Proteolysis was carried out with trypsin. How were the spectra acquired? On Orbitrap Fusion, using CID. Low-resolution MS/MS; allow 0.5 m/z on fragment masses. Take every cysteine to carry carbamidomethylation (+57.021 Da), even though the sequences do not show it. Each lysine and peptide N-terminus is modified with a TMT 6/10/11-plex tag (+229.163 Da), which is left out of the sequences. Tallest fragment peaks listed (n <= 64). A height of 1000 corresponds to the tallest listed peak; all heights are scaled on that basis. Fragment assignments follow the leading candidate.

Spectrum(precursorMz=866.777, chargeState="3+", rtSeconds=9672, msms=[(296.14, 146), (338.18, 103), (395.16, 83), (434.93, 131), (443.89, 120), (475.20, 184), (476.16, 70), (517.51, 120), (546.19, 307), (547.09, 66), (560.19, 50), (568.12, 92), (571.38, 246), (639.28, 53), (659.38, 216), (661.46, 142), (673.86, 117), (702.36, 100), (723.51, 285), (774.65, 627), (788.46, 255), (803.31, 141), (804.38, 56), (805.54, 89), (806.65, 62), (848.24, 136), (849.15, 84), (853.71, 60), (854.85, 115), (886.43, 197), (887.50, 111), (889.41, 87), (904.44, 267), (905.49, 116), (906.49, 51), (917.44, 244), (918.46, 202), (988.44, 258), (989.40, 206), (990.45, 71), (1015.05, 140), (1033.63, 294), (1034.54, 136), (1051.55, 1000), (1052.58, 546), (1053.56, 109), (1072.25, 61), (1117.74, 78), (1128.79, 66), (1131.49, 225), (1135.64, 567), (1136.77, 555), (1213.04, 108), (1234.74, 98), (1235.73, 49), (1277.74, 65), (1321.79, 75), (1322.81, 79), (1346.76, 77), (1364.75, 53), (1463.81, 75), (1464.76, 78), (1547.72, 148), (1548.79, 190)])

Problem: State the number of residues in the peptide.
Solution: A total of 20 residues.

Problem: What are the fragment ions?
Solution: 338.18 (y2) | 475.20 (y3) | 546.19 (y4) | 659.38 (y5) | 788.46 (y6) | 917.44 (y7) | 988.44 (y8) | 1135.64 (y9) | 1234.74 (y10) | 1321.79 (y11) | 661.46 (y11++) | 1547.72 (y13) | 774.65 (y13++) | 848.24 (y14++) | 1072.25 (y18++) | 1128.79 (y19++) | 571.38 (b3) | 702.36 (b4) | 803.31 (b5) | 904.44 (b6) | 1051.55 (b7) | 1277.74 (b9) | 639.28 (b9++) | 1364.75 (b10) | 1463.81 (b11) | 1213.04 (b19++) | 889.41 (y15-H2O++) | 886.43 (b6-H2O) | 1033.63 (b7-H2O) | 1346.76 (b10-H2O) | 673.86 (b10-H2O++) | 723.51 (b11-H2O++) | 476.16 (y3 iso1) | 547.09 (y4 iso1) | 804.38 (b5 iso1) | 887.50 (b6-H2O iso1) | 905.49 (b6 iso1) | 989.40 (y8 iso1) | 1034.54 (b7-H2O iso1) | 1052.58 (b7 iso1) | 1235.73 (y10 iso1) | 1464.76 (b11 iso1)

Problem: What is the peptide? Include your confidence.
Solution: LLDMTTFPESVFAEELAHYR [0.99]